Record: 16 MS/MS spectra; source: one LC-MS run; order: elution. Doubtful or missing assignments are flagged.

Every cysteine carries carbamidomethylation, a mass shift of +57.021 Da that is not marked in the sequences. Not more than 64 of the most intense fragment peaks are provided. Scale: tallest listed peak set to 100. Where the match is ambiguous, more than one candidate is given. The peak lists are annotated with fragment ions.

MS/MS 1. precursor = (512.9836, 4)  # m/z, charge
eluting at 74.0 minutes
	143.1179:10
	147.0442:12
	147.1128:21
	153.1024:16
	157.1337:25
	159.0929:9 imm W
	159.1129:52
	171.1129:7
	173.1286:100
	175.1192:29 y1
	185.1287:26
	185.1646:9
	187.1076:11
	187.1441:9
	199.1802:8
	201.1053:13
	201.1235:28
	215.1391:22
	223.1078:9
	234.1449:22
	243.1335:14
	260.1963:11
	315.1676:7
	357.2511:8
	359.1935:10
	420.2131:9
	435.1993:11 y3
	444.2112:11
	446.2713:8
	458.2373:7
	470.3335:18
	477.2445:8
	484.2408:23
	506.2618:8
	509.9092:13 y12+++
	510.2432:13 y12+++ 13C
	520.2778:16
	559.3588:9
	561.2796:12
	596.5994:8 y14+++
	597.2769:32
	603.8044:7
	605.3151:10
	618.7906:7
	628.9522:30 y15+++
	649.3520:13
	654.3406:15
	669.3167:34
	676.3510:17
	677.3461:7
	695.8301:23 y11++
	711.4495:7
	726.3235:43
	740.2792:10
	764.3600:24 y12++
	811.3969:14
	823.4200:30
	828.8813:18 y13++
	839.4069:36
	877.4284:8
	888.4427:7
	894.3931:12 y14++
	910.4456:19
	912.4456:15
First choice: YPMEHGVIRDWNDMER at M+1
ID confidence: fairly confident, 90%
Cleavages seen: 7 of 15
Organism: Nematostella vectensis
Neutral mass: 2047.905 Da (M+1 peak)

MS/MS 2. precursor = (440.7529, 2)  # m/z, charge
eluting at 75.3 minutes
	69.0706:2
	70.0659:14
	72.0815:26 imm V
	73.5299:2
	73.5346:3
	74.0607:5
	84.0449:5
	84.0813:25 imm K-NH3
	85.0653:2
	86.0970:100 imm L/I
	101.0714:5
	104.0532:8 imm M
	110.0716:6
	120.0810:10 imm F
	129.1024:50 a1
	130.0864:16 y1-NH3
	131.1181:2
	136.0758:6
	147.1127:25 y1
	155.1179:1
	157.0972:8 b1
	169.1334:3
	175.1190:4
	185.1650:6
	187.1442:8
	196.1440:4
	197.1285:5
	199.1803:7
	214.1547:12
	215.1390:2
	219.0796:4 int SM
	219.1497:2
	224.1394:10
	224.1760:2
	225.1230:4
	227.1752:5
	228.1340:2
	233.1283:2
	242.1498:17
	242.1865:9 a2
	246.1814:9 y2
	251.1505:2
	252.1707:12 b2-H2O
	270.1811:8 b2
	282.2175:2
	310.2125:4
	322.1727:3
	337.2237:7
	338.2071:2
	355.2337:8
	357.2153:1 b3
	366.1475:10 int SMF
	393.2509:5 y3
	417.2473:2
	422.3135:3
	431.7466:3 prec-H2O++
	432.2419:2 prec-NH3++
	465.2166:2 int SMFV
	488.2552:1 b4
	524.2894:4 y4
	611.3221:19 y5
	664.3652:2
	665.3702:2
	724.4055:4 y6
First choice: (fo)-KISMFVK
ID confidence: tentative, 55%
Other possibilities: K(fo)ISMFVK [doubtful, 35%]
Organism: Nematostella vectensis
Neutral mass: 879.491 Da

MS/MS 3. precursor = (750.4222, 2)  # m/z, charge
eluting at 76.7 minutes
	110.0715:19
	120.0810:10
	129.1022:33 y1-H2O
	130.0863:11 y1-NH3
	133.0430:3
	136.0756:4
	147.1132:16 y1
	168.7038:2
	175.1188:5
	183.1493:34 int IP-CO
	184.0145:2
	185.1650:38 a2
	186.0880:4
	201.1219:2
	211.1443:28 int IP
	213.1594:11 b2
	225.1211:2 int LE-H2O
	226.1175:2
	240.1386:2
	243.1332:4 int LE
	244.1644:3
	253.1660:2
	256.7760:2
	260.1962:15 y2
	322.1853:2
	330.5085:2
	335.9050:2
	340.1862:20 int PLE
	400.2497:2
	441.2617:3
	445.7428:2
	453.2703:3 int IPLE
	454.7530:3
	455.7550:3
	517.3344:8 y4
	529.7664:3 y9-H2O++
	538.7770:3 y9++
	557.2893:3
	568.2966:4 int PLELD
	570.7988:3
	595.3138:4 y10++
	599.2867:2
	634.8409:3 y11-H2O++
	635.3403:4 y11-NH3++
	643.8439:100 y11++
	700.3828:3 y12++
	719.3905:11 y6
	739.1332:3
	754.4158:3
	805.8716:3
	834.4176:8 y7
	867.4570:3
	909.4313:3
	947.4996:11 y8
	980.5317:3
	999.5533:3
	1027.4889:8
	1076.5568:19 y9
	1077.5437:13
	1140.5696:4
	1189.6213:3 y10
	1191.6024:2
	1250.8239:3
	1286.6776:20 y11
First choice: VIPLELDSDKELK at M+1
ID confidence: confident, 99%
Cleavages seen: 10 of 12
Organism: Nematostella vectensis
Neutral mass: 1498.830 Da (M+1 peak)

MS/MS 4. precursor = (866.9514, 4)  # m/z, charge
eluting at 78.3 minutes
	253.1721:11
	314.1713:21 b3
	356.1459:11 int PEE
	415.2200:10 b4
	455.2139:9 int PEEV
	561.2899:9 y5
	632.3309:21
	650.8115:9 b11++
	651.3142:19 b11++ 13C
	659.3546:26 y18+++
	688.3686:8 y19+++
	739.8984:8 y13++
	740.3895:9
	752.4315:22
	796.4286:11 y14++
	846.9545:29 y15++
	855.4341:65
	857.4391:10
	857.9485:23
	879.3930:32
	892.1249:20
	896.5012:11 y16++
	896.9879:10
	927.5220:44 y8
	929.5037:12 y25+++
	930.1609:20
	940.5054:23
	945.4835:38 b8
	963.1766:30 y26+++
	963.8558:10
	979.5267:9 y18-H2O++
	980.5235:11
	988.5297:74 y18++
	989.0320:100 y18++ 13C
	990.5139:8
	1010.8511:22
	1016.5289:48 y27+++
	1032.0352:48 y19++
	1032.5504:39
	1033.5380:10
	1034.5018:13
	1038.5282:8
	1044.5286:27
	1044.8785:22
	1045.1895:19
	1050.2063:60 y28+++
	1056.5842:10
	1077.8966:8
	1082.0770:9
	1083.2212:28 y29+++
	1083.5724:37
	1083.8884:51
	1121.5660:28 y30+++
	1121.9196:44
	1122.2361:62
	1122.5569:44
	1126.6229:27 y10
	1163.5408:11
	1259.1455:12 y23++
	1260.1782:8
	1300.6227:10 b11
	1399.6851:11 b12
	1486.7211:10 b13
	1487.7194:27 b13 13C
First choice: VDVTCTLRPEEVSPSVTLNTHAQPLRPTESK at M+3
ID confidence: confident, 99%
Cleavages seen: 17 of 30
Organism: Nematostella vectensis
Neutral mass: 3463.776 Da (M+3 peak)

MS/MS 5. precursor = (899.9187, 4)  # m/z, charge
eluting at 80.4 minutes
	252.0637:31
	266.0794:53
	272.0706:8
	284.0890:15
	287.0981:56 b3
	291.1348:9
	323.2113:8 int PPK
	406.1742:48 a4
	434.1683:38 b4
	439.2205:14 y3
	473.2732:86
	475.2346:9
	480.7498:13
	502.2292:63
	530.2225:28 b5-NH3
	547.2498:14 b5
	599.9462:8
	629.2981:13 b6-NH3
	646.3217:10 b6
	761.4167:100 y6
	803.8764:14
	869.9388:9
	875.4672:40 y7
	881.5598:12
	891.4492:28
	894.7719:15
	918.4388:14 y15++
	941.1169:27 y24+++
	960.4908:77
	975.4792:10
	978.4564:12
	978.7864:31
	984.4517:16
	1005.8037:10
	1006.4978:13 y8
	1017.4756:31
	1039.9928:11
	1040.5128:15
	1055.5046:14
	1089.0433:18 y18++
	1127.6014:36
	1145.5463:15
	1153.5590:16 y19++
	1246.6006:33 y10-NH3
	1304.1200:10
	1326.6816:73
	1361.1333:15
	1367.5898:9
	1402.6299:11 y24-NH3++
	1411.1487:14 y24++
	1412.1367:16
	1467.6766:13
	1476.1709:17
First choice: GDNFLVETNDGQEVEINKNDTEQMNPPKYEK at M+1
ID confidence: leaning, 75%
Other possibilities: GDNFLVETN(deam)DGQEVEINKNDTEQMNPPKYEK [doubtful, 5%]; none of these [doubtful, 20%]
Neutral mass: 3595.646 Da (M+1 peak)

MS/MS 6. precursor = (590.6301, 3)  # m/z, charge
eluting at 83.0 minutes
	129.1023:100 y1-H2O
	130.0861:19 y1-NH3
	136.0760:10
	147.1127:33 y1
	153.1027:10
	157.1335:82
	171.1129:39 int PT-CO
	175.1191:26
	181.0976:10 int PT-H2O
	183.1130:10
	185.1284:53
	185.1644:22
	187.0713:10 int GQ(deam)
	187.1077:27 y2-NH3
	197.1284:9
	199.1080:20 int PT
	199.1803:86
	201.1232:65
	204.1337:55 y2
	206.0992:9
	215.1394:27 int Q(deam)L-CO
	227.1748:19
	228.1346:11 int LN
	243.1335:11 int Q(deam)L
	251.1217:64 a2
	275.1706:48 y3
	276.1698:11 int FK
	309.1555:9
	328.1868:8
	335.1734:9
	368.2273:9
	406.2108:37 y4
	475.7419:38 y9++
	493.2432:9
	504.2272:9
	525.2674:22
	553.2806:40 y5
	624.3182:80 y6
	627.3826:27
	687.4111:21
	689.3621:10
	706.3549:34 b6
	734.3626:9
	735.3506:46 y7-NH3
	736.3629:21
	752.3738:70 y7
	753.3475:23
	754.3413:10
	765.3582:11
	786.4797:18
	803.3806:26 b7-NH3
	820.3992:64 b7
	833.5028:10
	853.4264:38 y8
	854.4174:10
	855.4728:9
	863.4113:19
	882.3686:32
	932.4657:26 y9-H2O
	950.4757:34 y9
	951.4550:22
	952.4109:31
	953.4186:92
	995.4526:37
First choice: MFKGQ(deam)LNPTQAFMAGK
ID confidence: fairly confident, 85%
Other possibilities: MFKGQLN(deam)PTQAFMAGK [doubtful, 5%]
Precursor mass error: +2.5 ppm
Cleavages seen: 10 of 15
Organism: Nematostella vectensis
Neutral mass: 1768.868 Da

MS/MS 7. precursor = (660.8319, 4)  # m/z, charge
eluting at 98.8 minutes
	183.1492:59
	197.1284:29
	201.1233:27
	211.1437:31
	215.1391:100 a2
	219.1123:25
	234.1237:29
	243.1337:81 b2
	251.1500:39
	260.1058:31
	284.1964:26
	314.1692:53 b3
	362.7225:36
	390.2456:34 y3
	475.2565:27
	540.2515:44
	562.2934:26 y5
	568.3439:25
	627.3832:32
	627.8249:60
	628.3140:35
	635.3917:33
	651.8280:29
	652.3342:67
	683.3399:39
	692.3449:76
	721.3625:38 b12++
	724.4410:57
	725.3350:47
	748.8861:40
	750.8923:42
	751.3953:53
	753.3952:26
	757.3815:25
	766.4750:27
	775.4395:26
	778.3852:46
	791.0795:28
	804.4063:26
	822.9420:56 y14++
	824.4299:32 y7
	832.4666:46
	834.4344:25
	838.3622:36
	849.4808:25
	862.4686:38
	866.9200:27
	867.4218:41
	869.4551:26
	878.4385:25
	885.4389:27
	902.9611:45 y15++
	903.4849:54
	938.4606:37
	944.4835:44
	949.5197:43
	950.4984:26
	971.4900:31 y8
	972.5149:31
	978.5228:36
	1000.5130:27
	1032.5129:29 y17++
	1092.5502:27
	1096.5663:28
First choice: IEAVYMQCPLVHQVFVYGDSRK at M+1
ID confidence: fairly confident, 90%
Cleavages seen: 10 of 21
Organism: Nematostella vectensis
Neutral mass: 2639.298 Da (M+1 peak)

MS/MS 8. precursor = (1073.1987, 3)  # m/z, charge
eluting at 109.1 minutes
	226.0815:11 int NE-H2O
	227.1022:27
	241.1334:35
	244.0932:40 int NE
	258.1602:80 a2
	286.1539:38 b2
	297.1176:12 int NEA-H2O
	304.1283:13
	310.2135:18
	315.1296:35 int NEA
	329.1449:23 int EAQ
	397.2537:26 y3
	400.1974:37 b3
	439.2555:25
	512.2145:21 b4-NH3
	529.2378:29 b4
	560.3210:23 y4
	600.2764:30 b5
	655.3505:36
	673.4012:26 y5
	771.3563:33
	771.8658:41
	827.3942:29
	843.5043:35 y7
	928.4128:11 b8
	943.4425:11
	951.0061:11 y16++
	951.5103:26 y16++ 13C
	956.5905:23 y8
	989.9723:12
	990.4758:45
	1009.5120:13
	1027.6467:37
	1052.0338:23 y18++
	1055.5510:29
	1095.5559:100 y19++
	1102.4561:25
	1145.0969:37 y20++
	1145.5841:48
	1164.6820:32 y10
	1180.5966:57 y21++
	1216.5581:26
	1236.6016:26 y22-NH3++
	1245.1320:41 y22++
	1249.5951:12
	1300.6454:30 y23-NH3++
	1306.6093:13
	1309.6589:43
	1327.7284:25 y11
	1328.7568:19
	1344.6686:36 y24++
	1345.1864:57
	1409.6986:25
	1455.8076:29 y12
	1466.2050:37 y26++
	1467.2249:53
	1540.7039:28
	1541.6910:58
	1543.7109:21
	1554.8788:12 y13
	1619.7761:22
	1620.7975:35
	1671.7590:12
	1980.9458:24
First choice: WVNEAQEAVSSDNTMVQYHALGLLYHIK at M+1
ID confidence: confident, 99%
Cleavages seen: 19 of 27
Organism: Nematostella vectensis
Neutral mass: 3216.574 Da (M+1 peak)

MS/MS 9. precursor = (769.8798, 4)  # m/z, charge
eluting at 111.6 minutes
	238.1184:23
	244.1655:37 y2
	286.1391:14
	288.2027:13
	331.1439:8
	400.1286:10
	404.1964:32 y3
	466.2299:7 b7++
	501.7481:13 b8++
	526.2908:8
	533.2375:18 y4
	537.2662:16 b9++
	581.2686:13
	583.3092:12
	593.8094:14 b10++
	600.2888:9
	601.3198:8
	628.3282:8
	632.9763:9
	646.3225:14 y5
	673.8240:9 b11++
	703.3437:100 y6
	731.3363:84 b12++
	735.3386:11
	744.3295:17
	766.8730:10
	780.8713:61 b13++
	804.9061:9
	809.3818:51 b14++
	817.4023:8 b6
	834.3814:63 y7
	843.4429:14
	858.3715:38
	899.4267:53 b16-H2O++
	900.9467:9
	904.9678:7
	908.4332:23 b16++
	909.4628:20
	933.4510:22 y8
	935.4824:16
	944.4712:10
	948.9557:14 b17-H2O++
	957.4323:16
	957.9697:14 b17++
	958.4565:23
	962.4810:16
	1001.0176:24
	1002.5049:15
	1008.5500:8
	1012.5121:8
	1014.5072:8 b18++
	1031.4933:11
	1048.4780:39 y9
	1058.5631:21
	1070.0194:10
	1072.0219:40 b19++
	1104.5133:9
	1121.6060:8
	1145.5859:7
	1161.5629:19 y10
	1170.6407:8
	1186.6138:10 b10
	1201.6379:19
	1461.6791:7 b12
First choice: FRQFTHNAALCDVGPTVLDVMGLECPK at M+1
ID confidence: confident, 99%
Cleavages seen: 19 of 26
Organism: Nematostella vectensis
Neutral mass: 3075.490 Da (M+1 peak)

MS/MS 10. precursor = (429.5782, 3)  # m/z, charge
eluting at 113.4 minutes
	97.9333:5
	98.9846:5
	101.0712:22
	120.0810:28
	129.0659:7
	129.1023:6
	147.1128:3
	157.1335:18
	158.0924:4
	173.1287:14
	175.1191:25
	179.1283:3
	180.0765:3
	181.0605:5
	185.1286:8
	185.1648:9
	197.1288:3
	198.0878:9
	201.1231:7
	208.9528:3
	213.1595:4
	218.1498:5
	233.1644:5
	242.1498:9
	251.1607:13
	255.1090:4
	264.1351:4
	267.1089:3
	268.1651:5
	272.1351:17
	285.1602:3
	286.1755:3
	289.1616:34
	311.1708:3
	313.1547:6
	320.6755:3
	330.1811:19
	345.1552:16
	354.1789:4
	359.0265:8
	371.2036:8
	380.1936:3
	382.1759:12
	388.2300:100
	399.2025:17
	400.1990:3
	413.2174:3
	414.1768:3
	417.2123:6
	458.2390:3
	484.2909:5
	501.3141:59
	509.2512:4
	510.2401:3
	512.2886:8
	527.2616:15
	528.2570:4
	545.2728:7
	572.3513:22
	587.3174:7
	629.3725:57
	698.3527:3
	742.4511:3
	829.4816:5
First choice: not identified
Neutral mass: 1285.713 Da

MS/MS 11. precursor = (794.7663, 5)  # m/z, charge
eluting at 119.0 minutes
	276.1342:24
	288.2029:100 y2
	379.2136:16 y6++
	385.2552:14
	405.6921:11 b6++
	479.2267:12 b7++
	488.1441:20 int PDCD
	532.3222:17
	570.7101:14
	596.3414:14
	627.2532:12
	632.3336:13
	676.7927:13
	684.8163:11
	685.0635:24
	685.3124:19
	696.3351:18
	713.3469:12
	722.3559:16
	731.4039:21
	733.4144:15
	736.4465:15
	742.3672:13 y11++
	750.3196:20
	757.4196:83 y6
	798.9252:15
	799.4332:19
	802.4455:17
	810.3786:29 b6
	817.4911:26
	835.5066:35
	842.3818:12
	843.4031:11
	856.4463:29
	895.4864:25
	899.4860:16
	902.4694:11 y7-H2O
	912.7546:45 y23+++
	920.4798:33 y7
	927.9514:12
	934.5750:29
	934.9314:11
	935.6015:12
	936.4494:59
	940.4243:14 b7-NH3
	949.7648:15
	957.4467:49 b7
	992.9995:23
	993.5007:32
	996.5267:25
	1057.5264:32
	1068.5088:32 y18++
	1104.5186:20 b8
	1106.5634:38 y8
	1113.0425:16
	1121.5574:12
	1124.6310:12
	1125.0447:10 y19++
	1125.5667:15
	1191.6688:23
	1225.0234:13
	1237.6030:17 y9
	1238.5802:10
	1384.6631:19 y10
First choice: NFKEYQFFQPDCDLGGGAHCIVFMWYPEKDLR at M+2
ID confidence: fairly confident, 85%
Other possibilities: none of these [doubtful, 15%]
Cleavages seen: 13 of 31
Organism: Nematostella vectensis
Neutral mass: 3968.795 Da (M+2 peak)

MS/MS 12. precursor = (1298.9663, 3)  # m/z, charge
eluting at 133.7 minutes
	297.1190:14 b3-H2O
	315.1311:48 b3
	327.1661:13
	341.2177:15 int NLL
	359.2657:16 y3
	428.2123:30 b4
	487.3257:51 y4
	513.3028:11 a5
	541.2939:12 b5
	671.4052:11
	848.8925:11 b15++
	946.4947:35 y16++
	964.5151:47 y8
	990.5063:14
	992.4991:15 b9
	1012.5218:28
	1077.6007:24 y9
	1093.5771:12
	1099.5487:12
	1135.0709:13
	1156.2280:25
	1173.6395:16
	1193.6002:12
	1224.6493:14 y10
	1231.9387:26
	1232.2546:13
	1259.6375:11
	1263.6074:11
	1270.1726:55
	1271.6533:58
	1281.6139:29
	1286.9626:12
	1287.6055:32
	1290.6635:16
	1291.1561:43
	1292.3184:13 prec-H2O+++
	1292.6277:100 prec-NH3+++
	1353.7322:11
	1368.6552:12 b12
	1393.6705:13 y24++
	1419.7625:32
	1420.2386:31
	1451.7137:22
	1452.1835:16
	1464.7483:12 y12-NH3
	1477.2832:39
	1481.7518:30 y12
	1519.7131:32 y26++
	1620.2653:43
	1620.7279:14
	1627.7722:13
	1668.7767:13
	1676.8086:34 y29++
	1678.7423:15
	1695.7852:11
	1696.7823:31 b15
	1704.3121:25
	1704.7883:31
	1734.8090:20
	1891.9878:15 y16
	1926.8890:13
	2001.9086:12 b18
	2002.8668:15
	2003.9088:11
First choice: EANLLNSIHDNFEQAMSSPANKEQFLSQFDQIVK at M+2
ID confidence: fairly confident, 90%
Cleavages seen: 15 of 33
Organism: Nematostella vectensis
Neutral mass: 3893.877 Da (M+2 peak)

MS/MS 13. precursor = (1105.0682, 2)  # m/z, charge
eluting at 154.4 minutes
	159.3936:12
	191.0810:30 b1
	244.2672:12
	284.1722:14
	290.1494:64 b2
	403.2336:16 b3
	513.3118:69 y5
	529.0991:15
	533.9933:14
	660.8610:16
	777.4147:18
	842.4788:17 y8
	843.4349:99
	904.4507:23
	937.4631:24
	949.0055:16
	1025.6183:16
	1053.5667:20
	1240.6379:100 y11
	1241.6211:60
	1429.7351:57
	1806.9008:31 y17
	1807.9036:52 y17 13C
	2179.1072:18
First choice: (carb)-FVLPTDGPVPWDTEVPGAIR
ID confidence: tentative, 40%
Other possibilities: none of these [tentative, 60%]
Neutral mass: 2208.122 Da

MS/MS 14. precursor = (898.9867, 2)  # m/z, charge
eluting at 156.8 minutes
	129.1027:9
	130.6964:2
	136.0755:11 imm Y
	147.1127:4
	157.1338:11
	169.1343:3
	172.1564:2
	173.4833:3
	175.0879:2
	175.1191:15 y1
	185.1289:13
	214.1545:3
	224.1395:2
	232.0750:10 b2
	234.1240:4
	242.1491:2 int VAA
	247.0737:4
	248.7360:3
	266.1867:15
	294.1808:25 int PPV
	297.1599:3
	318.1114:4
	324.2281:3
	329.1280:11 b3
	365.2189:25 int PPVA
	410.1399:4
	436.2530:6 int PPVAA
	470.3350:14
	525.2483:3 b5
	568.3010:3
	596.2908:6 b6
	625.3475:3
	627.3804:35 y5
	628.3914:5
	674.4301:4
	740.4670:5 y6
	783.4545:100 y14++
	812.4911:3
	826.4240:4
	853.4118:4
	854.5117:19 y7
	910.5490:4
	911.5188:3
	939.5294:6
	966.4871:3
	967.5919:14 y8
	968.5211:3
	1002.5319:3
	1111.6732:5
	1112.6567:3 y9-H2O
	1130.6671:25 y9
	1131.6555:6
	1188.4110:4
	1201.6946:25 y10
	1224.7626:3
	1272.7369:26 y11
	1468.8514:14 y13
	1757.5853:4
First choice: (carb)-GMPPVAAYLNIPEIIR
ID confidence: fairly confident, 85%
Other possibilities: none of these [doubtful, 15%]
Precursor mass error: -3.7 ppm
Cleavages seen: 10 of 15
Neutral mass: 1795.959 Da

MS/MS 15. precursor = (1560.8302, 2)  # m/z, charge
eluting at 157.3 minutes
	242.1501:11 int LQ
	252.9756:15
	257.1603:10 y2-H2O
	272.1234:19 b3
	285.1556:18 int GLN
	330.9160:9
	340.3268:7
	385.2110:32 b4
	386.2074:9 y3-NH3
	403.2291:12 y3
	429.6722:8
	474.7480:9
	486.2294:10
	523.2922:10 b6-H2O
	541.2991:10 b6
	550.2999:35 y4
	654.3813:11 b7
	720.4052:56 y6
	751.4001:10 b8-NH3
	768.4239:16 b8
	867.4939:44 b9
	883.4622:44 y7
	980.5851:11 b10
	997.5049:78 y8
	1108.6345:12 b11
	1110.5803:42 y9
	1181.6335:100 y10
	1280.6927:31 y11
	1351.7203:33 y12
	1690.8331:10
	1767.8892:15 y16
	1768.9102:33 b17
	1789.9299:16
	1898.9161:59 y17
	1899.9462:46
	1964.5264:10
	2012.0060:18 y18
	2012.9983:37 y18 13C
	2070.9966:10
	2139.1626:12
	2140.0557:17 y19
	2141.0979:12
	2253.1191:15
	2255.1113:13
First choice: AAELVGLNVLQIMNSNTAVALNYGLFQQK at M+1
ID confidence: confident, 98%
Cleavages seen: 19 of 28
Organism: Nematostella vectensis
Neutral mass: 3119.646 Da (M+1 peak)

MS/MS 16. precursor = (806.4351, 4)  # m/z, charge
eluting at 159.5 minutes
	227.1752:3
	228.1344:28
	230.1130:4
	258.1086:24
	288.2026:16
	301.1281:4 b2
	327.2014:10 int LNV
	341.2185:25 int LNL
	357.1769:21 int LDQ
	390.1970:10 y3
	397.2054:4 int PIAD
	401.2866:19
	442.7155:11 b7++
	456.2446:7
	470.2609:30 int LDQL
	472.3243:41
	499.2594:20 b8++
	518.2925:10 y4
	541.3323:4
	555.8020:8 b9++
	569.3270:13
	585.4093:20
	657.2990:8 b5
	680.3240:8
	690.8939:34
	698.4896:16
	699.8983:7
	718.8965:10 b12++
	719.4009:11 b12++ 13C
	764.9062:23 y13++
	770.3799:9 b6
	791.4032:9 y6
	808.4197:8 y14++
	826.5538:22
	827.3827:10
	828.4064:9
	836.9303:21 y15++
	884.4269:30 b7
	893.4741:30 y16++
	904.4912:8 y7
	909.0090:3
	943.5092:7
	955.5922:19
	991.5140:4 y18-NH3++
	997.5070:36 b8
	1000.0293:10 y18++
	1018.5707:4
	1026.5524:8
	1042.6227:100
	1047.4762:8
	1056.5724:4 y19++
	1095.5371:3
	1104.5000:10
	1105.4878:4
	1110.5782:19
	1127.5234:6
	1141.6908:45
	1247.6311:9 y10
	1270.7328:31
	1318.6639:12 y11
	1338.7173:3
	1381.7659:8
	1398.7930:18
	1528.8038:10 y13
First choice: HYLDQLNLILNVLGSPIADDLLCIKNEK at M+1
ID confidence: confident, 99%
Cleavages seen: 17 of 27
Organism: Nematostella vectensis
Neutral mass: 3221.711 Da (M+1 peak)

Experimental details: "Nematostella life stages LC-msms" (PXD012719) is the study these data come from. Organism of origin: Nematostella vectensis. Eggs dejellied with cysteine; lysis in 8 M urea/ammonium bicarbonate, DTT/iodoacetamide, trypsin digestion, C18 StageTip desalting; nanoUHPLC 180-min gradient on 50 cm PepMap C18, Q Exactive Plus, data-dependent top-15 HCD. Peptides were produced with trypsin as the protease. How were the ions fragmented? By HCD.